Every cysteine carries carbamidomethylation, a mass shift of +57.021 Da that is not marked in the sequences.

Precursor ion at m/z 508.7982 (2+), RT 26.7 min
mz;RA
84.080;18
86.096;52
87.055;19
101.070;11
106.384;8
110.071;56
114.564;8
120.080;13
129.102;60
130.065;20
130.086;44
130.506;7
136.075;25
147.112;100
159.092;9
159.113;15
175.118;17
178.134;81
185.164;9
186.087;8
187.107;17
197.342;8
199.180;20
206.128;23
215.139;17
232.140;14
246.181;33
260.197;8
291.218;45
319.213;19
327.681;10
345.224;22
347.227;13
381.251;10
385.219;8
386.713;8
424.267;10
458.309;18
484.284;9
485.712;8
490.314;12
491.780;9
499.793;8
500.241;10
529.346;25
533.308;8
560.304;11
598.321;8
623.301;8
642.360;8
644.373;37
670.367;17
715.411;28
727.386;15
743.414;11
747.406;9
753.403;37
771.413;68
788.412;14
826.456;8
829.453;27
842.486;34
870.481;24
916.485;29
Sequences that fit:
#1 LRDVWTVK, probability 0.99
Chemical formula: C47H77N13O12
Monoisotopic mass: 1015.5815 Da
Share of listed intensity explained: 41%
Bonds covered: 6 of 7
Observed mass: 1015.582 Da
Order not shown by the fragments: L1-R2
Marked peaks:
- 84.080: K-NH3 immonium
- 86.096: L/I immonium
- 129.102: y1-H2O
- 130.086: y1-NH3
- 147.112: y1
- 159.092: W immonium
- 246.181: y2
- 347.227: y3
- 385.219: b3
- 484.284: b4
- 499.793: prec-H2O^2+
- 533.308: y4
- 670.367: b5
- 743.414: a6
- 747.406: y6
- 753.403: b6-H2O
- 771.413: b6
- 842.486: a7
- 870.481: b7
Probable co-eluting peptide: VSNADAIIGR (2+), giving y1 175.118, b2 187.107, y2 232.140, y3 345.224, y4 458.309, y5 529.346, y6 644.373, y7 715.411, y8 829.453, y9 916.485

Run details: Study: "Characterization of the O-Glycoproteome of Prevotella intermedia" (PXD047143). Sample species: Prevotella intermedia ATCC 25611 = DSM 20706. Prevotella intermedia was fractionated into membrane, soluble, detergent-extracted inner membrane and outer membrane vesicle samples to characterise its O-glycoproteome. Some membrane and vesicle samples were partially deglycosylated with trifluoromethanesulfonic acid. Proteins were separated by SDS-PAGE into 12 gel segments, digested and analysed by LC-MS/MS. The protein sample was treated with trypsin for digestion. These spectra were measured on Orbitrap Fusion Lumos.